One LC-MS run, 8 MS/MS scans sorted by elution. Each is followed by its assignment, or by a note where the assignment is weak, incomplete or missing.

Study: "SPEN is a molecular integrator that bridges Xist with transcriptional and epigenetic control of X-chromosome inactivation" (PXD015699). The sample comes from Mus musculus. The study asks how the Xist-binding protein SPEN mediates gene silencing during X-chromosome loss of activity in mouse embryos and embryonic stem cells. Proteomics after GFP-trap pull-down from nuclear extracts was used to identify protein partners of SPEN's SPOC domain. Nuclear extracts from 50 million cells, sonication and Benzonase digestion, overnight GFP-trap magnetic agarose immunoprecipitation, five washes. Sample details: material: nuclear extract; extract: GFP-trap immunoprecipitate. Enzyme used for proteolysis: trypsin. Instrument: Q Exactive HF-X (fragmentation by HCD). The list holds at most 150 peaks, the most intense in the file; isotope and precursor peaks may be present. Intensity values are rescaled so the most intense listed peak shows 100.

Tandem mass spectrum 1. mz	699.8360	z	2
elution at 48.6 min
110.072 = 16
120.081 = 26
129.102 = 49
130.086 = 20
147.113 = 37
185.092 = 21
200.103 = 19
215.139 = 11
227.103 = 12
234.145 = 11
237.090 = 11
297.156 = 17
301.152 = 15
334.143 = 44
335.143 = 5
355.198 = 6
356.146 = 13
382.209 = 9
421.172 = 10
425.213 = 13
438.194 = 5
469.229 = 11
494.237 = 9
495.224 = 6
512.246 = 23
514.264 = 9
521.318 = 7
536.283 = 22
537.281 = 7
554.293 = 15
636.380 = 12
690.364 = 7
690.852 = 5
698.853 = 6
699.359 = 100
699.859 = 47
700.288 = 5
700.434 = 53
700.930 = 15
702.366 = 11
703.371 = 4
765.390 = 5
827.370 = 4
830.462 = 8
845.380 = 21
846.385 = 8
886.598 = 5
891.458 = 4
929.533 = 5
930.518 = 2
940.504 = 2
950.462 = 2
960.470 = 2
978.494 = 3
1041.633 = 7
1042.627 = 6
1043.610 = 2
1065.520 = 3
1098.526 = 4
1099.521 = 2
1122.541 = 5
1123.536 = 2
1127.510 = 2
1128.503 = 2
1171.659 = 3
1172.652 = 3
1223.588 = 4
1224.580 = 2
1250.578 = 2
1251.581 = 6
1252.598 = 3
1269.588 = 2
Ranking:
1) QATPGVPAQQSPSM: probable, 90%
Molecular formula: C58H95N17O21S | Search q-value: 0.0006 | Protein match: Lysine-specific histone demethylase 1A (Kdm1a, Q6ZQ88) | Position in protein: 840-853 | Residues whose order the peaks leave open: Q1-A2, P4-V6, P7-Q10, S13-M14
Labelled peaks:
- y2 +SM, 237.090
- y3 +P, 334.143
- y4 +S, 421.172
- y8, 845.380
- y11 +PGV, 1098.526
- b2 +QA, 200.103
- b3 +T, 301.152
- b6 +PGV, 554.293
- b10, 978.494
- b11 +S, 1065.520
- y8-H2O, 827.370
- b5-NH3, 438.194
- b6-H2O, 536.283
- internal PAQ, 297.156
- internal TPGV, 355.198
- internal PAQQ, 425.213
- internal PAQQS, 512.246
- y3 isotope, 335.143
- b6-H2O isotope, 537.281
- y8 isotope, 846.385
- y11 isotope, 1099.521

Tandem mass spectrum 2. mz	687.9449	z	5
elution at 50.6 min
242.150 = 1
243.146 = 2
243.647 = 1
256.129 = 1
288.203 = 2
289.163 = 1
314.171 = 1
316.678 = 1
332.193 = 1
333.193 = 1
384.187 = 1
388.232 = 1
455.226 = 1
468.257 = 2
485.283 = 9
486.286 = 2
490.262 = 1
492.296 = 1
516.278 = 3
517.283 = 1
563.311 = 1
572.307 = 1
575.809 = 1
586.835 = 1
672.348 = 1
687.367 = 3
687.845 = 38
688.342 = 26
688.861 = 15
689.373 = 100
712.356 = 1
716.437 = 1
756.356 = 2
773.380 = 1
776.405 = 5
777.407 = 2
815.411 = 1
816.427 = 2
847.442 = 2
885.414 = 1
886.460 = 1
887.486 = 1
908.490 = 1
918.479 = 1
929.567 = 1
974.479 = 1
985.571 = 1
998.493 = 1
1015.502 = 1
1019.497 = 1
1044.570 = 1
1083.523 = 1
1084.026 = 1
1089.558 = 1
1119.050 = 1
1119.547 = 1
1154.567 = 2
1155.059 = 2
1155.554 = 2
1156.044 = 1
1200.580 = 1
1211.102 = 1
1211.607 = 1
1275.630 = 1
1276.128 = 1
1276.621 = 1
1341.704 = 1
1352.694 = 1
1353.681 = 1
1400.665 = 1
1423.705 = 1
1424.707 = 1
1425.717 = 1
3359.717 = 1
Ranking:
1) ITHKGEIEIESDAPMKEQEAAIEIQEPSANK: probable, 90%
Molecular formula: C146H239N39O54S | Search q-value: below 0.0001 | Protein match: PHD finger protein 3 (Phf3, B2RQG2) | Position in protein: 1032-1062 | Residues whose order the peaks leave open: I1-E8, I9-E10, S11-A13, P14-E19, Q25-E26, P27-S28, A29-K31
Labelled peaks:
- y3 +ANK, 332.193
- y5 +PS, 516.278
- y7 +QE, 773.380
- y8 +I, 886.460
- y9 +E, 1015.502
- b8, 908.490
- b10++ +IE, 575.809
- b13 +SDA, 1423.705
- b13++, 712.356
- b19++, 1083.523
- b20++ +A, 1119.050
- b21++ +A, 1154.567
- b22++ +I, 1211.102
- b23++ +E, 1275.630
- y2-H2O, 243.146
- y7-NH3, 756.356
- y9-NH3, 998.493
- internal PSA, 256.129
- internal AIE, 314.171
- y5 isotope, 517.283
- b19++ isotope, 1084.026
- b20++ isotope, 1119.547
- b21++ isotope, 1155.059
- b21++ 2nd isotope, 1155.554
- b22++ isotope, 1211.607
- b23++ isotope, 1276.128
- b23++ 2nd isotope, 1276.621
- b13 isotope, 1424.707
- b13 2nd isotope, 1425.717

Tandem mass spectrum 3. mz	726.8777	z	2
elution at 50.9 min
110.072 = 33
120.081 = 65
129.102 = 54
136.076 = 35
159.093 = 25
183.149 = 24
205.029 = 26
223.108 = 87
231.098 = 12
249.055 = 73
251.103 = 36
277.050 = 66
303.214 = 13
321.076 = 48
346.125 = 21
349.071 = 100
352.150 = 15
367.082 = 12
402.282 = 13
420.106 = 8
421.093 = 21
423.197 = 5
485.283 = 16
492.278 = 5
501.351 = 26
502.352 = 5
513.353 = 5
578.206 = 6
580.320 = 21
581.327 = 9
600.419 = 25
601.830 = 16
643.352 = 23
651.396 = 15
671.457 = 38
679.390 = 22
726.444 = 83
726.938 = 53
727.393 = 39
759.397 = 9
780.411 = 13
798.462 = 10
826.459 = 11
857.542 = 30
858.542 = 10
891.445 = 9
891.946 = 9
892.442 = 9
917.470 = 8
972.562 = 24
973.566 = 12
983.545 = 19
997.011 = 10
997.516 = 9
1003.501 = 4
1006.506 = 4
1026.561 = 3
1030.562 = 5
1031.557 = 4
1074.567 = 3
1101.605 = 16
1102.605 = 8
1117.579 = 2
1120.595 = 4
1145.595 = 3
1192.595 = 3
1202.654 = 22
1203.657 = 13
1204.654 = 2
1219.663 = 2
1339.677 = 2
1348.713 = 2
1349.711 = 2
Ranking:
1) SYTEDWAVVVRK: secure, 99%
Molecular formula: C66H101N17O20 | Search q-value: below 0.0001 | Protein match: Dedicator of cytokinesis protein 7 (Dock7, Q8R1A4) | Position in protein: 119-130 | Residues whose order the peaks leave open: S1-Y2, R11-K12
Labelled peaks:
- y2 +RK, 303.214
- y3 +V, 402.282
- y4 +V, 501.351
- y5 +V, 600.419
- y6 +A, 671.457
- y7 +W, 857.542
- y8 +D, 972.562
- y9 +E, 1101.605
- y10 +T, 1202.654
- y10++, 601.830
- b2 +SY, 251.103
- b3 +T, 352.150
- y1-H2O, 129.102
- b5-H2O, 578.206
- a2, 223.108
- internal TED, 346.125
- immonium Y, 136.076
- immonium W, 159.093
- y4 isotope, 502.352
- y7 isotope, 858.542
- y8 isotope, 973.566
- y9 isotope, 1102.605
- y10 isotope, 1203.657
- y10 2nd isotope, 1204.654

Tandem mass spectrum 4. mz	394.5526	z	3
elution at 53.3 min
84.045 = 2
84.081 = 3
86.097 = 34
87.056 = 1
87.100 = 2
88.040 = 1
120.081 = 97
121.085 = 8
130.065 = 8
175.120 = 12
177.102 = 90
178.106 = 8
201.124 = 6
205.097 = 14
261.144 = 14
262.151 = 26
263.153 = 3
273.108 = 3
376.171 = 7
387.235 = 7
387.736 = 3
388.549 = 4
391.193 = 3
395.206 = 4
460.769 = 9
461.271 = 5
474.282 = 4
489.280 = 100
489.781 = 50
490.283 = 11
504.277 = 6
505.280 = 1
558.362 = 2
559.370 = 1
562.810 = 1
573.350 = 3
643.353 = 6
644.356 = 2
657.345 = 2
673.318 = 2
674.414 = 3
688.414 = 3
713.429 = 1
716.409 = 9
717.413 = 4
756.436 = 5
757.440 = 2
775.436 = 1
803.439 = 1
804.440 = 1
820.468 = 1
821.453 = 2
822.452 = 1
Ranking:
1) GFGFIRLESR: secure, 99%
Molecular formula: C54H84N16O14 | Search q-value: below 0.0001 | Protein match: Paraspeckle component 1 (Pspc1, Q8R326) | Position in protein: 117-126 | Residues whose order the peaks leave open: I5-R6
Labelled peaks:
- y1 +R, 175.120
- y2 +S, 262.151
- y3 +E, 391.193
- y4 +L, 504.277
- y6++ +IR, 387.235
- y7++ +F, 460.769
- y8++ +G, 489.280
- y9++ +F, 562.810
- b2 +GF, 205.097
- y5-NH3, 643.353
- y6-NH3, 756.436
- a2, 177.102
- p-H2O+++, 388.549
- internal GFIR, 474.282
- immonium E-H2O, 84.045
- immonium L/I, 86.097
- immonium F, 120.081
- immonium L/I isotope, 87.100
- immonium F isotope, 121.085
- a2 isotope, 178.106
- y2 isotope, 263.153
- y6++ isotope, 387.736
- y7++ isotope, 461.271
- y8++ isotope, 489.781
- y8++ 2nd isotope, 490.283
- y4 isotope, 505.280
- y5-NH3 isotope, 644.356
- y6-NH3 isotope, 757.440

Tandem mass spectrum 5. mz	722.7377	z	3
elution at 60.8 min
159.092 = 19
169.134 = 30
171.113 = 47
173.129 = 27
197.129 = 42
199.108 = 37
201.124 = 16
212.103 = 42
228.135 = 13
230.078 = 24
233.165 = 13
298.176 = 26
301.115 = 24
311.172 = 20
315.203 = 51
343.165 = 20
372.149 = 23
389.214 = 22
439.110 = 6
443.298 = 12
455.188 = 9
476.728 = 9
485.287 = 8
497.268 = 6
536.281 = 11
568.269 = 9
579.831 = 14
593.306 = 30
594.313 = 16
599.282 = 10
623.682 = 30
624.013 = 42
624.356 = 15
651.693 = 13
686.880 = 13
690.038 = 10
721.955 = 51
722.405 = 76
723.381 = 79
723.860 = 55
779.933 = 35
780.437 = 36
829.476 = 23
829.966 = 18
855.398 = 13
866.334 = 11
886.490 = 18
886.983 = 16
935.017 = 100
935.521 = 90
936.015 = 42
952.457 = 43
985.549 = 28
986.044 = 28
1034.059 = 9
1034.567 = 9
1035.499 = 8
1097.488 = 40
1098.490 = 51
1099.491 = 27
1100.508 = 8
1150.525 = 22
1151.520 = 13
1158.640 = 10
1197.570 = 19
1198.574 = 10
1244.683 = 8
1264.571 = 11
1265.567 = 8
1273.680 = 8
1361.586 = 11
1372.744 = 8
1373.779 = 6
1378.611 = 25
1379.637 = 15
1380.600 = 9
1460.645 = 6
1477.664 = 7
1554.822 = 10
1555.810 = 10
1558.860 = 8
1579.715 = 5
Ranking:
1) VPTPNVSVVDLTCRLEKPAK: secure, 99%
Molecular formula: C95H164N26O29S | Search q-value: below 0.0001 | Residues whose order the peaks leave open: S7-V8, L11-E16, P18-K20
Labelled peaks:
- y3 +PAK, 315.203
- y4 +K, 443.298
- y10++, 579.831
- y11 +D, 1273.680
- y12 +V, 1372.744
- y12++, 686.880
- y14 +SV, 1558.860
- y14++, 779.933
- y15++ +V, 829.476
- y16++ +N, 886.490
- y17++ +P, 935.017
- y17+++, 623.682
- y18++ +T, 985.549
- y19++ +P, 1034.059
- b2 +VP, 197.129
- b3 +T, 298.176
- y2-NH3, 201.124
- a2, 169.134
- internal PNV, 311.172
- internal PNVSV, 497.268
- y17+++ isotope, 624.013
- y14++ isotope, 780.437
- y17++ isotope, 935.521
- y17++ 2nd isotope, 936.015
- y18++ isotope, 986.044
- y19++ isotope, 1034.567

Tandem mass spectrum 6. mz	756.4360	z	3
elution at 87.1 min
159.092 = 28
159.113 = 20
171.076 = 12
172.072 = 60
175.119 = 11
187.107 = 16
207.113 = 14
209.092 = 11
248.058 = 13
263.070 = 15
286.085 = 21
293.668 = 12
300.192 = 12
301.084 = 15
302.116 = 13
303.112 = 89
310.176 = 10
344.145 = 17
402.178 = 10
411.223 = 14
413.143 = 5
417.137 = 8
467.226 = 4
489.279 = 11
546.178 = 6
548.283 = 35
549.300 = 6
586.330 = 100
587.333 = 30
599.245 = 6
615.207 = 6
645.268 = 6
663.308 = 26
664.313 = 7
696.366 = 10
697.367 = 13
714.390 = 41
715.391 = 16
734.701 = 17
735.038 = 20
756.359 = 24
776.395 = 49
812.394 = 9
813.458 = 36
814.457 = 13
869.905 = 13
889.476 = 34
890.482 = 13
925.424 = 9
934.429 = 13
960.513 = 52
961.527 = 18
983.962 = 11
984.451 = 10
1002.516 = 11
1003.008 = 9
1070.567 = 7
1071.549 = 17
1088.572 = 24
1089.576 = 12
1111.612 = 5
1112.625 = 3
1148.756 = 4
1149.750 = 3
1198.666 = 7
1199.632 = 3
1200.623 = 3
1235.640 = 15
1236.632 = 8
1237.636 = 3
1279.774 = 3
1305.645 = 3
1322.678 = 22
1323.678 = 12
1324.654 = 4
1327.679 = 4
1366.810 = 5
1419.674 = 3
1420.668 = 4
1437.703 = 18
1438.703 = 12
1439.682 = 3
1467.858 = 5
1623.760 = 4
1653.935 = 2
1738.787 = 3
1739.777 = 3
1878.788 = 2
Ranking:
1) SVIVSQWTSMLQVVALHLKK: probable, 90%
Molecular formula: C104H175N27O27S | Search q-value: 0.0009 | Protein match: Transcription termination factor 2 (Ttf2, Q5NC05) | Position in protein: 988-1007 | Residues whose order the peaks leave open: S1-V2, V4-Q6, L11-K20
Labelled peaks:
- y10, 1148.756
- y11 +M, 1279.774
- y12 +S, 1366.810
- y13 +T, 1467.858
- y14 +W, 1653.935
- b2 +SV, 187.107
- b3 +I, 300.192
- a2, 159.113
- immonium W, 159.092
- y10 isotope, 1149.750
Another precursor seems to contribute: NGMVEDWDSFQAILDHTYK/3 at m/z 757.01, with b2 172.072, b3 303.112, y2 310.176, b4 402.178, y3 411.223, y5 663.308, y13 1623.760, y14 1738.787

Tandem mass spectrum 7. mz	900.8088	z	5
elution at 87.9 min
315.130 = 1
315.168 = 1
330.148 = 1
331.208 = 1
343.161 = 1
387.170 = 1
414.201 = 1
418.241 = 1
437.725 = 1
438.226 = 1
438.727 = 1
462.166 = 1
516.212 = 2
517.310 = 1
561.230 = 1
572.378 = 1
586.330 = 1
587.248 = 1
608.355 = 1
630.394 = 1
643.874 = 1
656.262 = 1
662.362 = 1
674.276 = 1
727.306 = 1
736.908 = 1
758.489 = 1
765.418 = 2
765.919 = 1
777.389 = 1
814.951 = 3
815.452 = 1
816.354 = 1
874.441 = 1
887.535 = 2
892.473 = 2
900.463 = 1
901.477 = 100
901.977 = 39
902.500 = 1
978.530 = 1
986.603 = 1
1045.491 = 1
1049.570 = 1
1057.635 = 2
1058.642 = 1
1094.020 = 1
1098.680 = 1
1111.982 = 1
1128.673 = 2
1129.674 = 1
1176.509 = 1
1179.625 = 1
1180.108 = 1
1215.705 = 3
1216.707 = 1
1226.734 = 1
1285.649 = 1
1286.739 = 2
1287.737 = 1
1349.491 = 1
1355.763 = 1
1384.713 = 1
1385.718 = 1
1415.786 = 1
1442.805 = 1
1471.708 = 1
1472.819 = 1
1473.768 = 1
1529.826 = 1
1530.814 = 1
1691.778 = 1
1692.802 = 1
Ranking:
1) FAESTEISELSHNFVMVNLEDEEEPRDEDFSPDGGYIPR: uncertain, 60%
2) something else: uncertain, 40%
Labelled peaks:
- y6, 662.362
- y7 +D, 777.389
- y8 +P, 874.441
- y8++, 437.725
- y19++, 1111.982
- y20++ +E, 1176.509
- b15, 1691.778
- b3-H2O, 330.148
- y8++ isotope, 438.226
- y8++ 2nd isotope, 438.727

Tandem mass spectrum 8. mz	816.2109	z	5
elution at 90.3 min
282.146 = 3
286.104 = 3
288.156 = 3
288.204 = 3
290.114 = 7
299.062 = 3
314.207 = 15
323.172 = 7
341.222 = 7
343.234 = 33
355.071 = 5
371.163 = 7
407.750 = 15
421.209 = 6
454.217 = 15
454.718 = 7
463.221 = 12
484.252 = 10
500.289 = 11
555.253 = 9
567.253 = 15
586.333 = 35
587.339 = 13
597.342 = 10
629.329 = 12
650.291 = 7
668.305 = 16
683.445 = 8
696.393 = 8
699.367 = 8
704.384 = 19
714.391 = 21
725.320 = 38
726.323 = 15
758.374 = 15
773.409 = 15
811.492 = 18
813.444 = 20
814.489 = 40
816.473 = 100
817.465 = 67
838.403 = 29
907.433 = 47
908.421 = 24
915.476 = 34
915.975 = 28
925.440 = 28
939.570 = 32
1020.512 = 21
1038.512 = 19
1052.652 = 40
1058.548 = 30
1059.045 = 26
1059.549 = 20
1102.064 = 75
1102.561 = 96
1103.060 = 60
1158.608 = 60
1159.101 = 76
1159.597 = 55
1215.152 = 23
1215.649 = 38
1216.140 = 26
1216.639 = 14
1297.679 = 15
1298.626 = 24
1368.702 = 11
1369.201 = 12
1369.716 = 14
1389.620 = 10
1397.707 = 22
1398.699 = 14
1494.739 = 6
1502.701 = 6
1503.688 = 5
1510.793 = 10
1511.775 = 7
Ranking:
1) GHADSVTGLSLSSEGSYLLSNAMDNTVRVWDVRPFAPK: probable, 90%
Molecular formula: C178H278N50O58S | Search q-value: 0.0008 | Protein match: U5 small nuclear ribonucleoprotein 40 kDa protein (Snrnp40, Q6PE01) | Position in protein: 234-271 | Residues whose order the peaks leave open: G1-V6, S12-E14, G15-Y17, N21-D31, V32-K38
Labelled peaks:
- y7, 814.489
- y7++, 407.750
- y18++, 1058.548
- y19++ +S, 1102.064
- y20++ +L, 1158.608
- y21++ +L, 1215.152
- y24++ +GSY, 1368.702
- b6, 567.253
- b7 +T, 668.305
- b8 +G, 725.320
- b9 +L, 838.403
- b10 +S, 925.440
- b10++, 463.221
- b11 +L, 1038.512
- b7-H2O, 650.291
- b10-H2O, 907.433
- b10-H2O++, 454.217
- b11-H2O, 1020.512
- internal SVT, 288.156
- internal GSYL, 421.209
- b10-H2O++ isotope, 454.718
- b8 isotope, 726.323
- y18++ isotope, 1059.045
- y18++ 2nd isotope, 1059.549
- y19++ isotope, 1102.561
- y19++ 2nd isotope, 1103.060
- y20++ isotope, 1159.101
- y20++ 2nd isotope, 1159.597
- y21++ isotope, 1215.649
- y21++ 2nd isotope, 1216.140
- y21++ 3rd isotope, 1216.639
- y24++ isotope, 1369.201
Another precursor seems to contribute: TVIWEEGPSGELVIQQNLLVPK/3 at m/z 817.12, with b3 314.207, y3 343.234, b4 500.289, b5 629.329, y6 683.445, b6 758.374, y9 1052.652, b12 1298.626